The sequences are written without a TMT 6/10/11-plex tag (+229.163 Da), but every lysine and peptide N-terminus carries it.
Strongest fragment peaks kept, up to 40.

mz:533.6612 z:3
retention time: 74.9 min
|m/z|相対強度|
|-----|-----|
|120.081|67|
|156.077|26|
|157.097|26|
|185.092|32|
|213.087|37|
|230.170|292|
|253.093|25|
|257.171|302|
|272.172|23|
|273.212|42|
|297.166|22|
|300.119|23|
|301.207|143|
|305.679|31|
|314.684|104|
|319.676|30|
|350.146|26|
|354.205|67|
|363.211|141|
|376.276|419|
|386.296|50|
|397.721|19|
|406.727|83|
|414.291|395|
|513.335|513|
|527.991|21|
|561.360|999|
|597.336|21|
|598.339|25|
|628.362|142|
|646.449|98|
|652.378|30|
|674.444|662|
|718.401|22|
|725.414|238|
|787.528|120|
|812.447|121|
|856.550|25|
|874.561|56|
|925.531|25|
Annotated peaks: 376.28: y(1), 513.34: y(2), 257.17: y(2)^2, 628.36: y(3), 314.68: y(3)^2, 725.41: y(4), 363.21: y(4)^2, 812.45: y(5), 406.73: y(5)^2, 925.53: y(6), 301.21: b(1), 414.29: b(2), 561.36: b(3), 674.44: b(4), 787.53: b(5), 874.56: b(6), 305.68: y(3)-H2O^2, 354.21: y(4)-H2O^2, 397.72: y(5)-H2O^2, 856.55: b(6)-H2O, 273.21: a(1), 386.30: a(2), 646.45: a(4), 157.10: int SP-CO, 185.09: int SP, 213.09: int PD, 253.09: int DH, 300.12: int SPD, 350.15: int PDH, 120.08: Imm-F, 230.17: tag ion
First choice: ALFIISPDHK
How sure: 99%
Molecular formula: C70[13C]8H125N15[15N]2O18; Mass error: +1.3 ppm; Share of listed intensity explained: 96%; Backbone bonds with an ion: 9 of 9; Observed mass: 1597.962 Da; Residues the ladder does not order: none

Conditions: Taxonomy: Drosophila melanogaster. Sample conditions: run type: fraction series; strain: w1118; material: thorax (skeletal muscle), male; mixed conditions: age 1 week and 8 weeks; fraction: 15. Peptides were produced with trypsin as the protease. Recorded with HCD fragmentation (instrument: Orbitrap Fusion).